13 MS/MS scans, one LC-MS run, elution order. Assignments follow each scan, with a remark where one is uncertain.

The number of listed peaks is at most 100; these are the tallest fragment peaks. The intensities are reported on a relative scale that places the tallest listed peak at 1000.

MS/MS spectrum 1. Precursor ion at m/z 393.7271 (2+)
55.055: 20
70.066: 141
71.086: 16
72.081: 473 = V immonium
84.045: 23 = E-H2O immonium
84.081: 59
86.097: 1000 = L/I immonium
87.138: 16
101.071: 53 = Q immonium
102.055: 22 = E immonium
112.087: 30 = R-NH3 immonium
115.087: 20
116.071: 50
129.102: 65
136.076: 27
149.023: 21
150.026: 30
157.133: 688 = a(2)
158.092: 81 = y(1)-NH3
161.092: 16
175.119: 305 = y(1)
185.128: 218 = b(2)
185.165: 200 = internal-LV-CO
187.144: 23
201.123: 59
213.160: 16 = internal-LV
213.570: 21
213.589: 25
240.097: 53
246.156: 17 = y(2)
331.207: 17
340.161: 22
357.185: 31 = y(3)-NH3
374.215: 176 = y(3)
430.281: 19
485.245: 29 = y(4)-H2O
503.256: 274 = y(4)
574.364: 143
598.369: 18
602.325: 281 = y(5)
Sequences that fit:
#1 ALVEQAR, 85%
#2 none of these, 15%
Elemental formula: C33H59N11O11 | Theoretical neutral mass: 785.4396 Da | Error: +0.1 ppm | Matched intensity: 82% | Bond coverage: 5 of 6 | Precursor neutral mass: 785.440 Da | Order not fixed by the main ion series: A1-L2

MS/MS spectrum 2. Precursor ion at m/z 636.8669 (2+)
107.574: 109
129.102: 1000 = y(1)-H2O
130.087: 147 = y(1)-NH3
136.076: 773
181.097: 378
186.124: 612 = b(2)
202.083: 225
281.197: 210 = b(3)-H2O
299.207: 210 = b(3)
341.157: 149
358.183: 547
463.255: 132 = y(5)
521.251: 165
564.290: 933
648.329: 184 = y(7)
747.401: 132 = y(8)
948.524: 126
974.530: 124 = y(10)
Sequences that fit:
#1 GKILNVANASSAK, 90%
Elemental formula: C54H97N17O18 | Theoretical neutral mass: 1271.7197 Da | Error: -0.4 ppm | Matched intensity: 45% | Bond coverage: 5 of 12 | Precursor neutral mass: 1271.719 Da | Order not fixed by the main ion series: G1-K2, L4-N5, A7-N8, A9-K13

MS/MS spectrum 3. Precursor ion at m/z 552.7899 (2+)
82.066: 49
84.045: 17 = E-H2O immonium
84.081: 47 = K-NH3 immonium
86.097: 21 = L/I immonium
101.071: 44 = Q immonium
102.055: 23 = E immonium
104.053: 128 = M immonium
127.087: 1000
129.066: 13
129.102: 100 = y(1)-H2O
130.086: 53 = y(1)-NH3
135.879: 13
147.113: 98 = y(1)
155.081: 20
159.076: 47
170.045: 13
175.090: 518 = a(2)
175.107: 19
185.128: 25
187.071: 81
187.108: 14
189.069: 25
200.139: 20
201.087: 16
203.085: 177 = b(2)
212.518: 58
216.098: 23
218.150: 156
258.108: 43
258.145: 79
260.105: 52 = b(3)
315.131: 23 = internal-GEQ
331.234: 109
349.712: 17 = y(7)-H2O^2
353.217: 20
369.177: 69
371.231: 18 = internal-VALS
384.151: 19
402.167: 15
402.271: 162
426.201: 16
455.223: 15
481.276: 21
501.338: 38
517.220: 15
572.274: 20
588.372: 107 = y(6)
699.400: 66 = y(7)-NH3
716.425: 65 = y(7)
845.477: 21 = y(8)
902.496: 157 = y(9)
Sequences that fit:
#1 AMGEQAVALSK, 90%
Elemental formula: C46H81N13O16S | Theoretical neutral mass: 1103.5645 Da | Error: +0.7 ppm | Matched intensity: 44% | Bond coverage: 5 of 10 | Precursor neutral mass: 1103.565 Da | Order not fixed by the main ion series: A1-M2, A6-S10

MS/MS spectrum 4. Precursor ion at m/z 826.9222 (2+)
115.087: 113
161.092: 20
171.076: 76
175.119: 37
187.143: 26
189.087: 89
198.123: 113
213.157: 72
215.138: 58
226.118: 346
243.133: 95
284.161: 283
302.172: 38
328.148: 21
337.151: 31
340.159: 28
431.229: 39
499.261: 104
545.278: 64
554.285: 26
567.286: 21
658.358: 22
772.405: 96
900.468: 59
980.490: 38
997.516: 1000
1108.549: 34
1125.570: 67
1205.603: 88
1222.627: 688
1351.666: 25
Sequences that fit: unidentified
Precursor neutral mass: 1651.830 Da

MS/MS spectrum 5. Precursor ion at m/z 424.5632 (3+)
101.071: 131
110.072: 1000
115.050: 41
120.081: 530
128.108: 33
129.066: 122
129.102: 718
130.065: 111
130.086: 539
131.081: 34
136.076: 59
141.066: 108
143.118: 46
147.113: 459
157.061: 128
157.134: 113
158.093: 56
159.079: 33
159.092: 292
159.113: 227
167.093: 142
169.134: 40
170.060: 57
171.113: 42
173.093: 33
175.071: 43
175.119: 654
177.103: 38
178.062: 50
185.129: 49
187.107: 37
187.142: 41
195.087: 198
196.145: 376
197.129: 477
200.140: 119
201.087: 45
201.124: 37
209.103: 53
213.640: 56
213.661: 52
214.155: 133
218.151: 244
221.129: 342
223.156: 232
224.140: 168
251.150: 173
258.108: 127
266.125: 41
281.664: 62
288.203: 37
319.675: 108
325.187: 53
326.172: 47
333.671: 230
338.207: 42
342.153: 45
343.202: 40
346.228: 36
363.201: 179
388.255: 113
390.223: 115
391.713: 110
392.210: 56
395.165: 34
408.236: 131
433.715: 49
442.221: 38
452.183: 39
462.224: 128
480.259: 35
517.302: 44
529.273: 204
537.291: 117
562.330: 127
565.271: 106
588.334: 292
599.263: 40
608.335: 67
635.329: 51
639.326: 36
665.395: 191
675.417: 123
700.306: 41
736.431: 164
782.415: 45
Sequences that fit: no peptide assigned
Precursor neutral mass: 1270.668 Da

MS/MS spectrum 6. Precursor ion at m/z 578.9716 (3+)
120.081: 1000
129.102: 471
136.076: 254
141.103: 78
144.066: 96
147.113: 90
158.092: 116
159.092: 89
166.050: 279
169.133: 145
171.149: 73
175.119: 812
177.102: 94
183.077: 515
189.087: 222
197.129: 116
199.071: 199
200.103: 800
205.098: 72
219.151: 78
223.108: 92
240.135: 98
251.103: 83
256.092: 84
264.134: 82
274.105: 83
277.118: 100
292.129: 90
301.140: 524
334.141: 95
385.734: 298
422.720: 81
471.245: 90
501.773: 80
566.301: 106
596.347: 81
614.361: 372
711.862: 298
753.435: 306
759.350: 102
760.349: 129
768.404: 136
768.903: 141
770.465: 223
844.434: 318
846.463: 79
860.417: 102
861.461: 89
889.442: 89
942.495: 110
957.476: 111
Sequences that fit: no reliable match
Precursor neutral mass: 1733.893 Da

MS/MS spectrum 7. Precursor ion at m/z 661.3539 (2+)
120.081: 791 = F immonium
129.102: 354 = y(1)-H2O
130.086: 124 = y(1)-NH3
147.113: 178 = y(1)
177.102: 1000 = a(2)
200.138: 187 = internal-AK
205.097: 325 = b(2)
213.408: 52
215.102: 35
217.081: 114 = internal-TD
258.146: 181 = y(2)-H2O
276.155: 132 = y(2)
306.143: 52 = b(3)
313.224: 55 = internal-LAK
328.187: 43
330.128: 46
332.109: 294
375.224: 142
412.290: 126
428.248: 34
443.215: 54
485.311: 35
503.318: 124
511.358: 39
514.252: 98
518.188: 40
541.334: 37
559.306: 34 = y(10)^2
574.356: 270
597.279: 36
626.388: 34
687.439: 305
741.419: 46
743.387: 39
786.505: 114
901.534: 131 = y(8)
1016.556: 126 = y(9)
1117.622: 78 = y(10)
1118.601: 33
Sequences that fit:
#1 GFTDEALAKIEK, 80%
#2 none of these, 20%
Precursor neutral mass: 1320.693 Da

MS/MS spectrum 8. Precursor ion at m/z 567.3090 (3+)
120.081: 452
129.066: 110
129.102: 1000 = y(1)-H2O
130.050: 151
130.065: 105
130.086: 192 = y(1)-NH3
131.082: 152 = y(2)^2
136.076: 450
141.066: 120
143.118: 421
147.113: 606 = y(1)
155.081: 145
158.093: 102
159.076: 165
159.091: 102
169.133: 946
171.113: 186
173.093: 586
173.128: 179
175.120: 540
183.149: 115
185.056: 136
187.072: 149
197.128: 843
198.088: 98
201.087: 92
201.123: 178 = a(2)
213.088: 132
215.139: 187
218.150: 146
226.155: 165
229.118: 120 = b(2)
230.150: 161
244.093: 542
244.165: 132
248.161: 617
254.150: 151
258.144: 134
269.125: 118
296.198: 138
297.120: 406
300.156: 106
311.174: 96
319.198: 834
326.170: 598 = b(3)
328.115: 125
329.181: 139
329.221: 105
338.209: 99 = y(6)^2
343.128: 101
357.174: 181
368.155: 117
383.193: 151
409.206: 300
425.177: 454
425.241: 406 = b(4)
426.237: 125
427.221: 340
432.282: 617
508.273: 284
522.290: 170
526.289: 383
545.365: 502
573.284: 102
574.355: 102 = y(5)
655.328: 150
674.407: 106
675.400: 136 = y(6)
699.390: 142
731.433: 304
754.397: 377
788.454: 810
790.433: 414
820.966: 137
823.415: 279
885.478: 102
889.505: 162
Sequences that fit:
#1 LDPVGSEDVITISLNK, 70%
#2 none of these, 30%
Precursor neutral mass: 1698.905 Da

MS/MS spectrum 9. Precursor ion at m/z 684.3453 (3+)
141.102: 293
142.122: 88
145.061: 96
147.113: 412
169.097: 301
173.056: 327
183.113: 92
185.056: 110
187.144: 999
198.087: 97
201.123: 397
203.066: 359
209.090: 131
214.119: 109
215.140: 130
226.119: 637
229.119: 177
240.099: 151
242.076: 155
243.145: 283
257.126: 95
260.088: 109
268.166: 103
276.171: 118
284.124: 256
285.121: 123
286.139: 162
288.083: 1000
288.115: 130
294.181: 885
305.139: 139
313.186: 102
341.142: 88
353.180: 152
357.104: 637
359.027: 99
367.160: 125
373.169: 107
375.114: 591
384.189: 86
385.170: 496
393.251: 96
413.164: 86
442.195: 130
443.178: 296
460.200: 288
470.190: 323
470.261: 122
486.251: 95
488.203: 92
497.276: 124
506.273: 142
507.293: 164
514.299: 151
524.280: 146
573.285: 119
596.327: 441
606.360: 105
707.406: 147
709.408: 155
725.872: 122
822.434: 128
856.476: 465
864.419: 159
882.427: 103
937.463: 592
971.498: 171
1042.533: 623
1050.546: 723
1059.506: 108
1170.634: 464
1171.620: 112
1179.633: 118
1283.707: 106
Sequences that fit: no confident match
Precursor neutral mass: 2050.014 Da

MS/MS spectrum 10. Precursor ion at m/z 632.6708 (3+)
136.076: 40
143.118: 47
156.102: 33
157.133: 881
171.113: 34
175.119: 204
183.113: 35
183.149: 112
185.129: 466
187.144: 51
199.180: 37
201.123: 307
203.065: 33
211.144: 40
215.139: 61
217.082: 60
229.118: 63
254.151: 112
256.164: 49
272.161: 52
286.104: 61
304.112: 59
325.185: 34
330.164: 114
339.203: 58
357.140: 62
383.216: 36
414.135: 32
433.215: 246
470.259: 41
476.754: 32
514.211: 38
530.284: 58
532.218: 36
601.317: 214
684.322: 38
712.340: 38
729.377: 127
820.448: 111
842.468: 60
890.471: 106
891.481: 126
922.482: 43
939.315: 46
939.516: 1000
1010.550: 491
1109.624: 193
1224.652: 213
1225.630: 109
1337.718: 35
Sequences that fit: unassigned
Precursor neutral mass: 1894.991 Da

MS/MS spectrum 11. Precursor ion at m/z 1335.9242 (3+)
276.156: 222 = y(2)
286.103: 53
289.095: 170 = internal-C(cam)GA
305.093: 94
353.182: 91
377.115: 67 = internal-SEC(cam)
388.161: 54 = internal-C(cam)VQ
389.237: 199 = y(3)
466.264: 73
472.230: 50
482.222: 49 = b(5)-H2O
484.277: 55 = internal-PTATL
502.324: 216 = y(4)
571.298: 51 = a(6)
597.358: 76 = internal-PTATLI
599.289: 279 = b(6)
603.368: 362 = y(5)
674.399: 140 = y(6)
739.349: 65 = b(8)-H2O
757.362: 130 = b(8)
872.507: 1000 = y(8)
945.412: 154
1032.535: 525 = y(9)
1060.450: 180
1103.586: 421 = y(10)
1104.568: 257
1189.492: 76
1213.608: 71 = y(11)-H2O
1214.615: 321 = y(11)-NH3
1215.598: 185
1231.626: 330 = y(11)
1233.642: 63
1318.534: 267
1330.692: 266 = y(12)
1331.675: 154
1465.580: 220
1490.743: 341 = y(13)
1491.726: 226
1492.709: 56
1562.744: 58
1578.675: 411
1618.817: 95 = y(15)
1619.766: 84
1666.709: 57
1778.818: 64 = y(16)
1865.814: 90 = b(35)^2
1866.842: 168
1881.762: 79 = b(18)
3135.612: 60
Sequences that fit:
#1 GFASHVSAGM(ox)DEEFLASEC(cam)VSC(cam)GAC(cam)VQAC(cam)PTATLIEK, 90%
Elemental formula: C166H261N45O60S5 | Theoretical neutral mass: 4004.7359 Da | Error: +3.7 ppm | Matched intensity: 65% | Bond coverage: 16 of 36 | Precursor neutral mass: 4004.751 Da | Order not fixed by the main ion series: G1-V6, S7-A8, G9-E18, C19-S21, G23-A24, P30-T31, E36-K37

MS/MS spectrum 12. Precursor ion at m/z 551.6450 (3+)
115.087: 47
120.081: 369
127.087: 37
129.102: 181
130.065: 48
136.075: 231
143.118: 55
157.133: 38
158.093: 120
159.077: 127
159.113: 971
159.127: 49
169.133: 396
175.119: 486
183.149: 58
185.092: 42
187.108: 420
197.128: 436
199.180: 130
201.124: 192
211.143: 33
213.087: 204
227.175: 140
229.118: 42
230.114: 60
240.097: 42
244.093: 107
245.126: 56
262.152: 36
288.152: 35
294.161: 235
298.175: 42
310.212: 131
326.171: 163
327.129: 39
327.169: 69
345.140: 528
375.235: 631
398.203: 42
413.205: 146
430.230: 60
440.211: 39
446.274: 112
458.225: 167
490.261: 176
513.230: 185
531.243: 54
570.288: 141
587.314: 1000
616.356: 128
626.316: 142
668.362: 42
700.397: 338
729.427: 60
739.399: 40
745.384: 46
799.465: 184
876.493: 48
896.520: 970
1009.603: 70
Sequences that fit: not identified
Precursor neutral mass: 1651.913 Da

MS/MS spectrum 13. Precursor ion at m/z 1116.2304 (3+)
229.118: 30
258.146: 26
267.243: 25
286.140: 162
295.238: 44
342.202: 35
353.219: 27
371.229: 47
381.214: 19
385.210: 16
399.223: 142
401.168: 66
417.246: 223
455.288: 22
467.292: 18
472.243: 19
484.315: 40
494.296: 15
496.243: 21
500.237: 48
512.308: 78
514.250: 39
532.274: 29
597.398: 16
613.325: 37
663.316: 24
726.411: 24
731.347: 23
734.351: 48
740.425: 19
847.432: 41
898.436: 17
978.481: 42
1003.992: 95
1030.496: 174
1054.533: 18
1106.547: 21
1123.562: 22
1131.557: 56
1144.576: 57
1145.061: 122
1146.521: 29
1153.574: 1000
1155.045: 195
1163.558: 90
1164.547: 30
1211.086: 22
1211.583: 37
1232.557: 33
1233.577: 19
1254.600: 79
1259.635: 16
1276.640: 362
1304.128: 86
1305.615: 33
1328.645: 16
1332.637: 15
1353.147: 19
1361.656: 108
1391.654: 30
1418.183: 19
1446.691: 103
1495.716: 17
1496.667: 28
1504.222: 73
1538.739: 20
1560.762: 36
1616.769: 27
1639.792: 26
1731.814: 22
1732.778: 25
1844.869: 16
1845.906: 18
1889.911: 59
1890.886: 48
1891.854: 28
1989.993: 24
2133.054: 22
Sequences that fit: no peptide assigned
Precursor neutral mass: 3345.669 Da

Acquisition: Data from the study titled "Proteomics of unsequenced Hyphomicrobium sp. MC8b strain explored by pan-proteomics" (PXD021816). The sample comes from Hyphomicrobium sp. MC8b. Conditions of this sample: strain: MC8b; material: cells; medium: mineral minimal medium; time: exponential phase; genome: PRJEB40967. Protein digestion was performed with trypsin. Measured on Q Exactive HF.